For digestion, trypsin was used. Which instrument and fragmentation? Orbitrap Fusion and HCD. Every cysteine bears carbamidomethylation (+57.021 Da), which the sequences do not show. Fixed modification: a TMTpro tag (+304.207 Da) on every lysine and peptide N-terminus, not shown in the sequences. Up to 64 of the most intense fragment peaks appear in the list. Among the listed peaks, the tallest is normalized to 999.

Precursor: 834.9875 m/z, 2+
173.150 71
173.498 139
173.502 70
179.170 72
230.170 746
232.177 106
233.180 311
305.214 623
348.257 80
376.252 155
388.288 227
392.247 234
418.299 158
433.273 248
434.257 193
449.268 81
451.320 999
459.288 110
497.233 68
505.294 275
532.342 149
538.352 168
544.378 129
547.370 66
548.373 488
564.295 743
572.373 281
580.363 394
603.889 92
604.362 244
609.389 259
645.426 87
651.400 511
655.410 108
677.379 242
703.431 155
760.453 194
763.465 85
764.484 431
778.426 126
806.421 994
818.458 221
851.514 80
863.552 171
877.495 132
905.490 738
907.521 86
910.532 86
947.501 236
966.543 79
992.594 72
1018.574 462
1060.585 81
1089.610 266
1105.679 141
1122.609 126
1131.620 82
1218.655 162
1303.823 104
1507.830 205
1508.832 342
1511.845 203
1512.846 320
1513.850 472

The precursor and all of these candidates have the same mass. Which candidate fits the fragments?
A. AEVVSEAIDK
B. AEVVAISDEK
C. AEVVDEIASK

C, namely AEVVDEIASK.

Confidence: firm, 99%
Marked peaks: 451.320 y1+ | 538.352 y2+ | 609.389 y3+ | 851.514 y5+ | 966.543 y6+ | 376.252 b1+ | 505.294 b2+ | 604.362 b3+ | 703.431 b4+ | 818.458 b5+ | 947.501 b6+ | 1060.585 b7+ | 1131.620 b8+ | 1218.655 b9+ | 348.257 a1+ | 305.214 tag ion